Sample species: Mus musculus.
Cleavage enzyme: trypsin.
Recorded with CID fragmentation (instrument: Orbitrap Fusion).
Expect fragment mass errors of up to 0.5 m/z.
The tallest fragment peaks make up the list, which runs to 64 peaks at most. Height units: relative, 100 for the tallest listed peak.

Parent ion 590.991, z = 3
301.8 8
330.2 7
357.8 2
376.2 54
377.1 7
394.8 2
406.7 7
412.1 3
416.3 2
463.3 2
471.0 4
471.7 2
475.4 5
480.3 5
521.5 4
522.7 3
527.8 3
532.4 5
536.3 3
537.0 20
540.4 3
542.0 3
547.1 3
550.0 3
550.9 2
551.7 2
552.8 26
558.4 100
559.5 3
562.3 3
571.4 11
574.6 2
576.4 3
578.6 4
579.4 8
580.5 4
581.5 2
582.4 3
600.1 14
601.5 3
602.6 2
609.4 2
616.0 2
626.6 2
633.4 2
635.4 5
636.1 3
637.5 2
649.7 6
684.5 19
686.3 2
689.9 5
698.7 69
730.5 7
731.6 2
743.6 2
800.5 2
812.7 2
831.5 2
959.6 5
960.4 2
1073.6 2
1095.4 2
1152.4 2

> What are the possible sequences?
(+229.16)-QQLMTQIS(+79.97)GVK(+229.16) (confidence 0.99)

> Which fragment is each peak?
376.2,y1
475.4,y2
532.4,y3
406.7,y5++
471.0,y6++
521.5,y7++
730.5,b4
831.5,b5
959.6,b6
480.3,b6++
537.0,b7++
698.7,b10++
601.5,y4-H3PO4
357.8,y5-H3PO4++
582.4,b3-NH3
527.8,b7-H2O++
600.1,b9-H3PO4++
330.2,a1
571.4,a3 or b8-H3PO4++
558.4,precursor-H3PO4+++
377.1,y1 M+1
731.6,b4 M+1
960.4,b6 M+1

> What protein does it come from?
Phosphodiesterase (Pde4b, B1AWC9), residues 302 to 312.

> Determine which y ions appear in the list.
y1, y2, y3, y5, y6 and y7.